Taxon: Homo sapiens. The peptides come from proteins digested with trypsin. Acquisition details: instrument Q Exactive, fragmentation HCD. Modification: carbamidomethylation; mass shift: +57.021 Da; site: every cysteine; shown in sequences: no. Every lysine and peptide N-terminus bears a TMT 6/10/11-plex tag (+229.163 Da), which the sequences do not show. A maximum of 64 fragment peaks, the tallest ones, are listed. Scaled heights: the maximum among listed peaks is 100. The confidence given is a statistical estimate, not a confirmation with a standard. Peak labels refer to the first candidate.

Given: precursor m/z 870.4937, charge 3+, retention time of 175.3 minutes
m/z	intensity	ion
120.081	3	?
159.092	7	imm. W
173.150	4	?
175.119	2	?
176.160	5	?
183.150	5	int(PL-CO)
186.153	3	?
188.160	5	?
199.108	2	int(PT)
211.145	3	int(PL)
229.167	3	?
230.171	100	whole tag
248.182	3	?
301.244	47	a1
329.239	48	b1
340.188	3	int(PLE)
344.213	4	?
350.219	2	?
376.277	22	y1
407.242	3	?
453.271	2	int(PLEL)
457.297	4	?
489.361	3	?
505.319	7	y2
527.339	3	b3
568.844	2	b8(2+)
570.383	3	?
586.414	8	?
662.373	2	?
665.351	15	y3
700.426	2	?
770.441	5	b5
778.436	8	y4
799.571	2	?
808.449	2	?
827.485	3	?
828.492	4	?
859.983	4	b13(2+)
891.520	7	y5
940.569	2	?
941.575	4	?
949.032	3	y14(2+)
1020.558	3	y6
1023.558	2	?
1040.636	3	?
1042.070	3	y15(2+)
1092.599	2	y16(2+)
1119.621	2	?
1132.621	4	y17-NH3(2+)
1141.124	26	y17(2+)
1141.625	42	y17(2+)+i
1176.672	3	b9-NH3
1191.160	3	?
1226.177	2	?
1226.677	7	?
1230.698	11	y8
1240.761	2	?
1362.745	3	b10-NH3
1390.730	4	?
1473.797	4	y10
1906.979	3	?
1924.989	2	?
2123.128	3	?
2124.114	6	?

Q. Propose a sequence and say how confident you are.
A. VPTWGPLRGWPLELLCEK [99%]

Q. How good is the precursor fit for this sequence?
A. The mass error is -0.5 ppm, as the calculated m/z is 870.4941.